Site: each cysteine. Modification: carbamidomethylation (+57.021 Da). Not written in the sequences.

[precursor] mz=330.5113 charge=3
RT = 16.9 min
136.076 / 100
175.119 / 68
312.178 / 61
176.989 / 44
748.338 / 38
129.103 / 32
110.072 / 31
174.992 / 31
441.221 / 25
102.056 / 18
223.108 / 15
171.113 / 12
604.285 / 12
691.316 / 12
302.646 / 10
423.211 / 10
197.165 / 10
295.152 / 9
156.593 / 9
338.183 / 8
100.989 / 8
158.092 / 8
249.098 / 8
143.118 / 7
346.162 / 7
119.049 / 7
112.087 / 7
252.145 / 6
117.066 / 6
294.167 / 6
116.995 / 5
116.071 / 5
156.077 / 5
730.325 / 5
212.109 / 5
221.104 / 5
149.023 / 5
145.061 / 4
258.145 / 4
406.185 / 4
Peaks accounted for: 102.056 is imm(E) | 110.072 is imm(H) | 112.087 is imm(R-17) | 117.066 is int(GS-28) | 136.076 is imm(Y) | 143.118 is int(LG-28) | 145.061 is int(GS) | 156.593 is y2(2+) | 158.092 is y1-17 | 171.113 is int(LG) | 175.119 is y1 | 212.109 is y3-18(2+) | 258.145 is int(LGS) | 294.167 is y2-18 | 295.152 is y2-17 | 302.646 is y4(2+) | 312.178 is y2 | 346.162 is y5(2+) | 423.211 is y3-18 | 441.221 is y3 | 604.285 is y4 | 691.316 is y5 | 730.325 is y6-18 | 748.338 is y6
Peptide: KLGSYEHR
Estimated confidence: 99%
Also possible: none close
Modifications: none
Matched intensity: 71%
Backbone bonds with an ion: 6 of 7
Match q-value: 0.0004
Residues whose order the peaks leave open: K1-L2

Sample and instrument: The analysed material came from Equus caballus. Sample details: material: synovial fluid; extract: native (no depletion). For digestion, trypsin was used. Acquisition was done on Q Exactive.